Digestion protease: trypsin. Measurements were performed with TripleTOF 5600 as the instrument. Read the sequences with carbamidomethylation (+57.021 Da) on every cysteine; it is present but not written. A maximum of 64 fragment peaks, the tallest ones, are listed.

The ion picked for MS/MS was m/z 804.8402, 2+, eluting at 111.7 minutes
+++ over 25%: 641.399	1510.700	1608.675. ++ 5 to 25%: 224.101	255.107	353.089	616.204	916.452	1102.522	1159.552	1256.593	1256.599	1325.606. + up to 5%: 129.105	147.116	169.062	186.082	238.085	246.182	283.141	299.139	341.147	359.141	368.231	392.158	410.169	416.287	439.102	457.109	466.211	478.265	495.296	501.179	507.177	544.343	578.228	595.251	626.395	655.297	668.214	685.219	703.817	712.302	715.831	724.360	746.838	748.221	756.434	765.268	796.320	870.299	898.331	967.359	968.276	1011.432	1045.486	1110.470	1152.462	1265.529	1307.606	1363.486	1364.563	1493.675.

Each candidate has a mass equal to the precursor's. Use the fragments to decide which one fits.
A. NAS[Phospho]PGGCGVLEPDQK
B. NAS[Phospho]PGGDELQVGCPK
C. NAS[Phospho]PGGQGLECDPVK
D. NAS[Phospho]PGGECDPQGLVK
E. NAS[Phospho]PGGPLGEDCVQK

The answer is D, NAS[Phospho]PGGECDPQGLVK. Matched b and y fragment ions: 6 for A, 6 for B, 8 for C, 14 for D and 6 for E.

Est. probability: 0.99
Ions assigned:
- b2-NH3+, 169.062
- y2+, 246.182
- b3-H3PO4+, 255.107
- PQG internal, 283.141
- DPQ internal, 341.147
- b3+, 353.089
- y4+, 416.287
- b6-H3PO4+, 466.211
- PQGLV internal, 495.296
- CDPQ internal, 501.179
- y5+, 544.343
- b7-H3PO4+, 595.251
- PGGECD internal, 616.204
- y6+, 641.399
- y13++, 712.302
- y7+, 756.434
- precursor-NH3++, 796.320
- b9-H3PO4+, 870.299
- y8+, 916.452
- b10-H3PO4+, 967.359
- b9+, 968.276
- y9+, 1045.486
- y10+, 1102.522
- y11+, 1159.552
- y12+, 1256.593
- b13-H3PO4+, 1265.529
- y13-H3PO4+, 1325.606
- b13+, 1363.486
- precursor+, 1608.675